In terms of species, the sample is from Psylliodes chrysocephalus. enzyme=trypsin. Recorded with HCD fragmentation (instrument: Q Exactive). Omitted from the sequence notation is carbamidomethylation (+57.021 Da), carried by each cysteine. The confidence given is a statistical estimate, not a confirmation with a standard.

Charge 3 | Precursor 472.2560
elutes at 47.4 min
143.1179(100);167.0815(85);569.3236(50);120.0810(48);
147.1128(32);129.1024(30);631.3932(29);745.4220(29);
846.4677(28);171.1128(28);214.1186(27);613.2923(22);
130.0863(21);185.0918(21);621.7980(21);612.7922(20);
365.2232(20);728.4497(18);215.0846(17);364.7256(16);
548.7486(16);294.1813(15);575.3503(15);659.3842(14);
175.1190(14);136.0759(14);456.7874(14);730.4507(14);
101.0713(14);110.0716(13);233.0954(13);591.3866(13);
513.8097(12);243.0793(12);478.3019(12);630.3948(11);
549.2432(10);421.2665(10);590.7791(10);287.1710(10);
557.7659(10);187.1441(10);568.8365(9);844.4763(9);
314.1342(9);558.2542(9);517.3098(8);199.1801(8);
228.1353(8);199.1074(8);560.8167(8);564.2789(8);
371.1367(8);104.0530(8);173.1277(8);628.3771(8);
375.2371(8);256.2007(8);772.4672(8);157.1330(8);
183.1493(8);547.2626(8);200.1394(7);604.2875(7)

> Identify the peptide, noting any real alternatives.
EMQNALHILAFK
How sure: very high, 99%

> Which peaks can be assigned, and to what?
101.0713 Imm-Q, 104.0530 Imm-M, 110.0716 Imm-H, 120.0810 Imm-F, 129.1024 y1-H2O+, 130.0863 y1-NH3+, 147.1128 y1+, 233.0954 a2+, 243.0793 b2-H2O+, 294.1813 y2+, 364.7256 y6++, 365.2232 y3+, 371.1367 b3-H2O+, 421.2665 y7++, 456.7874 y8++, 478.3019 y4+, 513.8097 y9++, 569.3236 y10-NH3++, 591.3866 y5+, 728.4497 y6+

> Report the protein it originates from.
Ankyrin repeat protein (PSYICH_LOCUS1982, A0A9P0CG26), residues 78 to 89.